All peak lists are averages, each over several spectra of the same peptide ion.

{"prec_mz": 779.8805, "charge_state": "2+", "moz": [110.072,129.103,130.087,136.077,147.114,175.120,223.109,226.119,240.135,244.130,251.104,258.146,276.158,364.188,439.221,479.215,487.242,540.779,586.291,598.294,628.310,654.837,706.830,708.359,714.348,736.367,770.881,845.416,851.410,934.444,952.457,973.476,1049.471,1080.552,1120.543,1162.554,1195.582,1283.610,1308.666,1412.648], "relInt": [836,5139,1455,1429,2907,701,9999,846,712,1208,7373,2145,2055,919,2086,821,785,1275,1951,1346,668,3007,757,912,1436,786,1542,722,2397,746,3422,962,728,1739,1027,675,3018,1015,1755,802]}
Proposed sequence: SYLDKTHQFYEK
Estimated confidence: almost certain
Modified residues: none
Monoisotopic mass: 1557.7464 Da
From protein: Protein DedA (dedA, P0ABP6)
Taxon: Escherichia coli
Order not shown by the fragments: none
Annotation: imm. H at 110.072; y1-H2O at 129.103; y1-NH3 at 130.087; imm. Y at 136.077; y1 at 147.114; a2 at 223.109; DK internal at 244.130; b2 at 251.104; y2-H2O at 258.146; y2 at 276.158; b3 at 364.188; y3 at 439.221; b4 at 479.215; b8^2 at 487.242; y8^2 at 540.779; y4 at 586.291; y9^2 at 598.294; y10^2 at 654.837; b11^2 at 706.830; b6 at 708.359; y5 at 714.348; y11^2 at 736.367; parent-H2O^2 at 770.881; b7 at 845.416; y6 at 851.410; y7-H2O at 934.444; y7 at 952.457; b8 at 973.476; y8 at 1080.552; b9 at 1120.543; y9 at 1195.582; b10 at 1283.610; y10 at 1308.666; b11 at 1412.648

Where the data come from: Sample organism: Escherichia coli. Fragmentation technique: HCD.